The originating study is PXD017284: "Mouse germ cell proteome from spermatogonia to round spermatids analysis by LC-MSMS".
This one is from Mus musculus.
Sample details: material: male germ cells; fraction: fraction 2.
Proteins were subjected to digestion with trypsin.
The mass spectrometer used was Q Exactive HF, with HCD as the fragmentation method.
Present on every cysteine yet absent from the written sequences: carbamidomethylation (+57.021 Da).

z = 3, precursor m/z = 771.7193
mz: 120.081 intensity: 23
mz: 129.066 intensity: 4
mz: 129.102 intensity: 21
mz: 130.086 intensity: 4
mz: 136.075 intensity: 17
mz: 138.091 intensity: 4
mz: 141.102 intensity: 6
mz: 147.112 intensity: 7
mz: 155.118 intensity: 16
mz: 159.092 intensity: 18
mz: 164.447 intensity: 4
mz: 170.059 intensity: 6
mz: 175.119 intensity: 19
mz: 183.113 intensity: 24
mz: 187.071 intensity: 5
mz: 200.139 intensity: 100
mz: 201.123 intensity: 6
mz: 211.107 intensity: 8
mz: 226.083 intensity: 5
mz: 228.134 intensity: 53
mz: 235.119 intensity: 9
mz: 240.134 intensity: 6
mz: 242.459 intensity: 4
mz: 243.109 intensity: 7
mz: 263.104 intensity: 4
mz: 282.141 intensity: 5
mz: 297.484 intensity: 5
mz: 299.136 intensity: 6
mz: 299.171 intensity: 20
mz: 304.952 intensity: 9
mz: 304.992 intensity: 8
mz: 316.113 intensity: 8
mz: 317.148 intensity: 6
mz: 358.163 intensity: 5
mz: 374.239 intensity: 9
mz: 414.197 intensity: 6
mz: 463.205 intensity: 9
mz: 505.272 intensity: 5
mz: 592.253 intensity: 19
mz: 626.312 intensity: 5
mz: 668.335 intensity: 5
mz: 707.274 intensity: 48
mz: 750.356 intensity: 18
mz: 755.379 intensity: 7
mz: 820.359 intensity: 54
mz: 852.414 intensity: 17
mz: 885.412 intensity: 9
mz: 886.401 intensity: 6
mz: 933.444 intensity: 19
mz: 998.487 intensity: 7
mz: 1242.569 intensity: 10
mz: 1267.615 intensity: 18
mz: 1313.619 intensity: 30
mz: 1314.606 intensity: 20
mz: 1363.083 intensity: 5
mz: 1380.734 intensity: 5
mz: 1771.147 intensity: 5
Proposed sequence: STQVPHFLLEDLLLDECGAR (90%)
Formula: C101H161N27O33S
Theoretical neutral mass: 2312.1471 Da
Bonds covered: 8 of 19
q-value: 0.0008
Organism: Mus musculus
Peak identities: 175.119 y_1; 463.205 y_4; 592.253 y_5; 707.274 y_6; 820.359 y_7; 933.444 y_8; 317.148 b_3; 1267.615 b_11; 1380.734 b_12; 299.136 b_3-H2O; 358.163 internal-LED; 120.081 imm(F)
Apparently also in the isolation window: NLADEIESYMNLK [z=2] - 147.112 y_1; 228.134 b_2; 299.171 b_3; 374.239 y_3; 414.197 b_4; 755.379 y_6